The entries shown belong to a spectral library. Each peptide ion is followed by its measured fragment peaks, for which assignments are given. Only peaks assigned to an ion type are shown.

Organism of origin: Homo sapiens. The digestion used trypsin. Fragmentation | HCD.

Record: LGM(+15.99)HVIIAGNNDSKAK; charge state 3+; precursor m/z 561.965
* 110.072:11 (immonium H)
* 129.102:70 (y(1)-H2O)
* 130.086:10 (y(1)-NH3)
* 143.118:7 (a(2))
* 147.113:40 (y(1))
* 171.112:8 (b(2))
* 201.123:18 (y(2)-NH3)
* 218.150:20 (y(2))
* 242.149:9 (IAG internal)
* 433.276:39 (y(4))
* 441.189:12 (GM(+15.99)HV internal)
* 490.275:17 (b(5)-CH4SO)
* 526.279:15 (a(5))
* 548.298:24 (y(5))
* 554.273:59 (b(5))
* 603.358:42 (b(6)-CH4SO)
* 662.351:18 (y(6))
* 667.360:100 (b(6))
* 716.445:18 (b(7)-CH4SO)
* 776.387:14 (y(7))
* 816.386:34 (y(8)-NH3)
* 833.415:63 (y(8))
* 887.409:12 (y(9)-NH3)
* 904.453:54 (y(9))
P(correct): 0.99